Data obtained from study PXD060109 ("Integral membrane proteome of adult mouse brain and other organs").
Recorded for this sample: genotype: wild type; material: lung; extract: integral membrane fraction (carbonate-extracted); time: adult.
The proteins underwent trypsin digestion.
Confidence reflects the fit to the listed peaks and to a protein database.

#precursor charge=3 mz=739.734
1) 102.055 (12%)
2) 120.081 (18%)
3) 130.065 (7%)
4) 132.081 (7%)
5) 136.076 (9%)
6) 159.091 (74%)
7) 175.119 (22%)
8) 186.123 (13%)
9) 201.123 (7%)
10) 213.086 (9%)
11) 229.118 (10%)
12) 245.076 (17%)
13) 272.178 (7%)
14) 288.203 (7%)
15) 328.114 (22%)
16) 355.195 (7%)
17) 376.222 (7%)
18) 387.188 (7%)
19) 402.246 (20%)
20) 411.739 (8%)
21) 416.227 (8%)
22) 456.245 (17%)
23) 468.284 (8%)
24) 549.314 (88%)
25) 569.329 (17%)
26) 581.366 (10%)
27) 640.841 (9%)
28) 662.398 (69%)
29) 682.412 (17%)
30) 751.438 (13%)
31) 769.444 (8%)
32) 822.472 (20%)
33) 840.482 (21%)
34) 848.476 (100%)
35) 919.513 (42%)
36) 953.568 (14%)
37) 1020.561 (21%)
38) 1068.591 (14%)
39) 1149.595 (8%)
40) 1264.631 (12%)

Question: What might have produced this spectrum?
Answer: TPTGVLLSALDETAWLFNLR
P(correct): 99%

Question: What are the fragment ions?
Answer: {"Imm-E": 102.055, "Imm-F": 120.081, "Imm-W": 159.091, "y1": 175.119, "internal-LS": 201.123, "internal-LD": 229.118, "internal-DE": 245.076, "y2": 288.203, "internal-PTGV": 355.195, "internal-SALD": 387.188, "y3": 402.246, "y6-NH3 2+": 416.227, "b5": 456.245, "internal-PTGVL": 468.284, "y4": 549.314, "b6": 569.329, "internal-PTGVLL": 581.366, "y5": 662.398, "b7": 682.412, "b8-H2O": 751.438, "b8": 769.444, "b9-H2O": 822.472, "b9": 840.482, "y6": 848.476, "y7": 919.513, "b10": 953.568, "y8": 1020.561, "b11": 1068.591, "y9": 1149.595, "y10": 1264.631}

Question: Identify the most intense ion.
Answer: For m/z 848.476, the assignment is y6: the last 6 residues (WLFNLR), charge 1+.

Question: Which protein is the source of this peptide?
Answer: Xaa-Pro aminopeptidase 2 (Xpnpep2, B1AVD1), residues 233 to 252.